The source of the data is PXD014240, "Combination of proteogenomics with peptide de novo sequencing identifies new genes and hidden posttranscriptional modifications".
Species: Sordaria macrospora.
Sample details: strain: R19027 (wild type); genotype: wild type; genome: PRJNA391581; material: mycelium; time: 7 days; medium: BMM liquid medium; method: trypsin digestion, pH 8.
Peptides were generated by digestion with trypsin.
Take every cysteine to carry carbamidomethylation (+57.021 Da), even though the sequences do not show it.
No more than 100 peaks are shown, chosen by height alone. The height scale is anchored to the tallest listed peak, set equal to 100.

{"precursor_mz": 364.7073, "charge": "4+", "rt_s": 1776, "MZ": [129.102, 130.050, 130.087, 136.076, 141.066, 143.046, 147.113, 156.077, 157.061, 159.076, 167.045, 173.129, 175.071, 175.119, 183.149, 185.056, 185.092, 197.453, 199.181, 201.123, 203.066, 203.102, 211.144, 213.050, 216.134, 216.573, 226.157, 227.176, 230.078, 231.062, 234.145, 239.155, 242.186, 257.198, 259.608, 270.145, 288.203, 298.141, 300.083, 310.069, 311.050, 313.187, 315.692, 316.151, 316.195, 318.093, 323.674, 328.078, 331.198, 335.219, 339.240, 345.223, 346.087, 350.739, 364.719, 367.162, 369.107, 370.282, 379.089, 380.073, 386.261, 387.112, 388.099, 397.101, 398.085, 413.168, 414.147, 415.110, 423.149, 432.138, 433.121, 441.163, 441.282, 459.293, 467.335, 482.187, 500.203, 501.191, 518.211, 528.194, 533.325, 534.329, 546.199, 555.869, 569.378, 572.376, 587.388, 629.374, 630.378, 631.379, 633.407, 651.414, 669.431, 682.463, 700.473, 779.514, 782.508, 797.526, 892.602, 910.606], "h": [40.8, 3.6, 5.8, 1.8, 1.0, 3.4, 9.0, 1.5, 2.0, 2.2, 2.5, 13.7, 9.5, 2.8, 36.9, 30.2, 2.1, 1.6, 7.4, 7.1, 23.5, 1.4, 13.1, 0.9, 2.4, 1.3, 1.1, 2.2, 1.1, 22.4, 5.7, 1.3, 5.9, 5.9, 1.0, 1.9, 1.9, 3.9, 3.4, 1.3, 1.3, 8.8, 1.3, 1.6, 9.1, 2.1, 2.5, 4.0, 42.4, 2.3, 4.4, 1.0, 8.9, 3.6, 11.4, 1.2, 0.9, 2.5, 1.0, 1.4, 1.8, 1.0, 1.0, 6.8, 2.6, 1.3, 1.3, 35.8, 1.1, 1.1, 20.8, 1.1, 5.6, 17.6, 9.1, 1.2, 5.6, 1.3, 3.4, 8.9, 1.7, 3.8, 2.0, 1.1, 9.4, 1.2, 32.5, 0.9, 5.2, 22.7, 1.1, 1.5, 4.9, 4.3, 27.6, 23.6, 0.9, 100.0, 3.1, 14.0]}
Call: N[+0.9840]DDSILPLKKPSK
Confidence in the match: 98%
PTMs: deamidation on N1 | Formula: C64H110N16O22 | Mass error: +1.4 ppm | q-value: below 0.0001 | Protein: Beta-glucosidase cel3A (SMACR_05638, A0A8S8ZIP8) | Protein positions: 360-372 | Organism: Sordaria macrospora | Neutral mass: 1454.800 Da
Peak annotations:
147.11,y1 +K
234.15,y2 +S
331.20,y3 +P
459.29,y4 +K
587.39,y5 +K
700.47,y6 +L
350.74,y6(2+)
797.53,y7 +P
910.61,y8 +L
555.87,y10(2+) +SI
231.06,b2 +N[+0.9840]D
346.09,b3 +D
433.12,b4 +S
546.20,b5 +I
129.10,y1-18
130.09,y1-17
216.13,y2-18
313.19,y3-18
441.28,y4-18
569.38,y5-18
682.46,y6-18
779.51,y7-18
892.60,y8-18
213.05,b2-18
328.08,b3-18
415.11,b4-18
528.19,b5-18
203.07,a2
318.09,a3
518.21,a5
173.13,internal SI-28
183.15,internal LP-28
185.09,internal PS
199.18,internal IL-28
201.12,internal SI
211.14,internal LP
226.16,internal KP
227.18,internal IL
242.19,internal LK
257.20,internal KK
298.14,internal DSI-18
316.15,internal DSI
339.24,internal PLK
370.28,internal LKK
467.34,internal PLKK